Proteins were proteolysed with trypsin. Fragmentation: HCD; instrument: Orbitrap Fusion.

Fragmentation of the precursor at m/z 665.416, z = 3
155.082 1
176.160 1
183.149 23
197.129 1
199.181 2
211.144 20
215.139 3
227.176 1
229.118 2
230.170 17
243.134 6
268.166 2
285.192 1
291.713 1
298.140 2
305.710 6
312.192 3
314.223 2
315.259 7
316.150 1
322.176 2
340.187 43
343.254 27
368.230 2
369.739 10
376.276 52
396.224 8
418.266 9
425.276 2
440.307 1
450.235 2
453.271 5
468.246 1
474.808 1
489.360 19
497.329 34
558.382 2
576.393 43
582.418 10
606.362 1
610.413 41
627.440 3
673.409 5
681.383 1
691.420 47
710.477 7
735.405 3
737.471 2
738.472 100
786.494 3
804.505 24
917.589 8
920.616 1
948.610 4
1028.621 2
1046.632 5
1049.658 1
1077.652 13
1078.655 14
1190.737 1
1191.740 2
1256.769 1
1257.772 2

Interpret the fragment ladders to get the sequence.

The precursor at m/z 665.416, charge 3+, has a neutral mass of 1993.226 Da.

y series, read from the C-terminus, beginning at water plus a proton (19.018):
y1 376.276: +357.258 = K(+229.16)
y2 489.360: +113.084 = L/I
y3 576.393: +87.033 = S
y4 691.420: +115.027 = D
y5 804.505: +113.085 = L/I
y6 917.589: +113.084 = L/I
y7 1046.632: +129.043 = E
y9 1256.769: +210.137 = possibly L/I + P
Going from the last y ion to the whole peptide (MH+): 737.46 = a stretch of undetermined residues

b ladder, read from the N-terminal end, beginning with a proton (1.007):
b1 343.254: +342.247 = L/I with the terminal +229.16
b2 440.307: +97.053 = P
b3 497.329: +57.022 = G
b4 610.413: +113.084 = L/I
b5 738.472: +128.059 = Q
b7 948.610: +210.138 = possibly L/I + P
b8 1077.652: +129.042 = E
b9 1190.737: +113.085 = L/I

These steps get as far as [TMT6plex]-LPGLQ{210.138}ELLDSLK[TMT6plex], leaving the gaps open. Leu and Ile weigh the same, so both are written L.

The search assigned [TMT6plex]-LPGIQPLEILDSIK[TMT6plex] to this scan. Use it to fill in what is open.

The gap of 210.138 is PL, calculated 210.137.
Whole peptide: calculated 1993.223 Da, measured 1993.226.

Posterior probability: 99%
Fragment matches: internal PG at 155.08 | internal PL-CO at 183.15 | internal IL-CO at 199.18 | internal PL at 211.14 | internal LE-CO at 215.14 | internal IL at 227.18 | internal LD at 229.12 | tag ion at 230.17 | internal LE at 243.13 | internal PGI at 268.17 | internal LDS-H2O at 298.14 | a1 at 315.26 | internal LDS at 316.15 | internal PLE-H2O at 322.18 | internal PLE at 340.19 | b1 at 343.25 | y1 at 376.28 | internal PGIQ at 396.22 | b2 at 440.31 | internal PLEI at 453.27 | internal QPLE at 468.25 | y2 at 489.36 | b3 at 497.33 | y3-H2O at 558.38 | y3 at 576.39 | a4 at 582.42 | internal PGIQPL at 606.36 | b4 at 610.41 | y4-H2O at 673.41 | internal PLEILD at 681.38 | y4 at 691.42 | a5 at 710.48 | b5 at 738.47 | y5-H2O at 786.49 | y5 at 804.51 | y6 at 917.59 | a7 at 920.62 | b7 at 948.61 | y7-H2O at 1028.62 | y7 at 1046.63 | a8 at 1049.66 | b8 at 1077.65 | b8 iso1 at 1078.66 | b9 at 1190.74 | b9 iso1 at 1191.74 | y9 at 1256.77 | y9 iso1 at 1257.77